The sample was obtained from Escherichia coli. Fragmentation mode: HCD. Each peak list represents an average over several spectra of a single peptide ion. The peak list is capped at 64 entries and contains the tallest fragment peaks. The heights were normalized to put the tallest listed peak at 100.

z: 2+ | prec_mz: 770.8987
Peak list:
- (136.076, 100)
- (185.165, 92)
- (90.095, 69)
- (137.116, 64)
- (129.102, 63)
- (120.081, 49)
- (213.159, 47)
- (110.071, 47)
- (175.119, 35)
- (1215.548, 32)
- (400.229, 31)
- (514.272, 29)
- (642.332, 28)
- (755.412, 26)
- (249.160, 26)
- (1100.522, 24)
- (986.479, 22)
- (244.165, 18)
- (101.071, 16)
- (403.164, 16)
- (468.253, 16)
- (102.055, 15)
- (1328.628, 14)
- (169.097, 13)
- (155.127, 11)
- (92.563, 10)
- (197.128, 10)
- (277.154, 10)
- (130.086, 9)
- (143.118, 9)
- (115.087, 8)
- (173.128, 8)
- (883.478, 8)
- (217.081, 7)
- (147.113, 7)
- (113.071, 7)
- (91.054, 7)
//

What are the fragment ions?
y1 +R: 175.12
y3 +PQ: 400.23
y4 +N: 514.27
y5 +Q: 642.33
y6 +L: 755.41
y7 +Q: 883.48
y8 +C: 986.48
y9 +N: 1100.52
y10 +N[Deamidated]: 1215.55
y11 +L: 1328.63
b2 +IV: 213.16
a2: 185.17
immonium Q: 101.07

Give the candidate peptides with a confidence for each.
#1 IVLN[Deamidated]NCQLQNPQR 98%

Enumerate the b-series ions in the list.
b2.